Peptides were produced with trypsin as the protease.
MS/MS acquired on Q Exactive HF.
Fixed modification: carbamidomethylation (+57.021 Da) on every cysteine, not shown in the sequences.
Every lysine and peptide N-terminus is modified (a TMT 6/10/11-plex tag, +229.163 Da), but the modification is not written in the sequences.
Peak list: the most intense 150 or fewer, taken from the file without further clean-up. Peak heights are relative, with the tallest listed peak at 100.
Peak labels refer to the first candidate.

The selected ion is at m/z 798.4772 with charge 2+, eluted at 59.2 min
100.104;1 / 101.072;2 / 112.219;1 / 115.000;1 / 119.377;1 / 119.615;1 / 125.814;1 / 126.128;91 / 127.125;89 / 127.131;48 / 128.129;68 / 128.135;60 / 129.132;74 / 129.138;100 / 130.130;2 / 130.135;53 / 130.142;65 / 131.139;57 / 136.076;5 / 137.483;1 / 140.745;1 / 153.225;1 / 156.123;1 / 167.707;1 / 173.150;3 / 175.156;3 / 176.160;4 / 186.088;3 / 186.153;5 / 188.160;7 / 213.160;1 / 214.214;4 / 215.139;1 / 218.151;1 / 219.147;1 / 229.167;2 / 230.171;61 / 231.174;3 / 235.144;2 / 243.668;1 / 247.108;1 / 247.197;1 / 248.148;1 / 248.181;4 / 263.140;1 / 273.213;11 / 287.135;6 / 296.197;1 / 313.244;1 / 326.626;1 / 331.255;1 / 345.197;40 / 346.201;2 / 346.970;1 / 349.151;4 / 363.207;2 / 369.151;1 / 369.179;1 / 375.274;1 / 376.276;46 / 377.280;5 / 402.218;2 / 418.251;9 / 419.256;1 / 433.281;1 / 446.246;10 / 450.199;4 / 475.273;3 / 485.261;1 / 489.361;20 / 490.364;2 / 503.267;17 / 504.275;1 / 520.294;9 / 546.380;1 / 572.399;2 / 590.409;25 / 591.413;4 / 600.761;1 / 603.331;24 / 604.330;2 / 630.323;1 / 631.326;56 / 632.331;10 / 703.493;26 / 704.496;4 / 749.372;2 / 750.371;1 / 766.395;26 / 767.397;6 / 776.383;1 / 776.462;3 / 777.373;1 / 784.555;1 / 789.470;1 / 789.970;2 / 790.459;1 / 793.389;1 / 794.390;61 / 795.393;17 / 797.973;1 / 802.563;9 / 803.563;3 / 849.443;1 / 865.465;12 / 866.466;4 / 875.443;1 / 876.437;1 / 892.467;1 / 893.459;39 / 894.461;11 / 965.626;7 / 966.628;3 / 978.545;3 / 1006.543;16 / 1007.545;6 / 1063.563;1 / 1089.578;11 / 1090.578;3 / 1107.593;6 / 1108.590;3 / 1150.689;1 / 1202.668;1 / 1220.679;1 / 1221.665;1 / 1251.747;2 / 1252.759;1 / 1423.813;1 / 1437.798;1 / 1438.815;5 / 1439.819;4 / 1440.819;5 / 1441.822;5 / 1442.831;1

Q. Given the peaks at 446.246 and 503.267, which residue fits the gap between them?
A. The gap comes to 57.021. The residue that fits is glycine (G), residue mass 57.021.

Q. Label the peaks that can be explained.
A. y1 +K = 376.276 | y2 +L = 489.361 | y3 +T = 590.409 | y4 +L = 703.493 | y5 +V = 802.563 | y6 +Y = 965.626 | y9 +TGQ = 1251.747 | b1 +D = 345.197 | b2 +T = 446.246 | b3 +G = 503.267 | b4 +Q = 631.326 | b5 +Y = 794.390 | b6 +V = 893.459 | b7 +L = 1006.543 | b8 +T = 1107.593 | b9 +L = 1220.679 | y3-H2O = 572.399 | y5-H2O = 784.555 | b3-H2O = 485.261 | b5-H2O = 776.383 | b6-H2O = 875.443 | b8-H2O = 1089.578 | b9-H2O = 1202.668 | a2 = 418.251 | a3 = 475.273 | a4 = 603.331 | a5 = 766.395 | a6 = 865.465 | a7 = 978.545 | prec-H2O 2+ = 789.470 | prec-NH3 2+ = 789.970 | internal GQ = 186.088 | internal VL = 213.160 | internal LT = 215.139 | internal YV-CO = 235.144 | internal YV = 263.140 | internal TGQ = 287.135 | internal GQY = 349.151 | internal TGQY = 450.199 | Imm-Q = 101.072 | Imm-Y = 136.076 | whole tag = 230.171 | reporter = 126.128 | reporter = 127.125 | reporter = 127.131 | reporter = 128.129 | reporter = 128.135 | reporter = 129.132 | reporter = 129.138 | reporter = 130.130 | reporter = 130.135 | reporter = 130.142 | reporter = 131.139 | whole tag isotope = 231.174 | b1 isotope = 346.201 | y1 isotope = 377.280 | a2 isotope = 419.256 | y2 isotope = 490.364 | b3 isotope = 504.275 | y3 isotope = 591.413 | a4 isotope = 604.330 | b4 isotope = 632.331 | y4 isotope = 704.496 | a5 isotope = 767.397 | b5 isotope = 795.393 | y5 isotope = 803.563 | a6 isotope = 866.466 | b6 isotope = 894.461 | y6 isotope = 966.628 | b7 isotope = 1007.545 | b8-H2O isotope = 1090.578 | b8 isotope = 1108.590 | y9 isotope = 1252.759

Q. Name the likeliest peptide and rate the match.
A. DTGQYVLTLK, almost certain

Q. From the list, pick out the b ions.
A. b1, b2, b3, b4, b5, b6, b7, b8 and b9.

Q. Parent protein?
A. Titin (Ttn, A2ASS6), residues 27645 to 27654.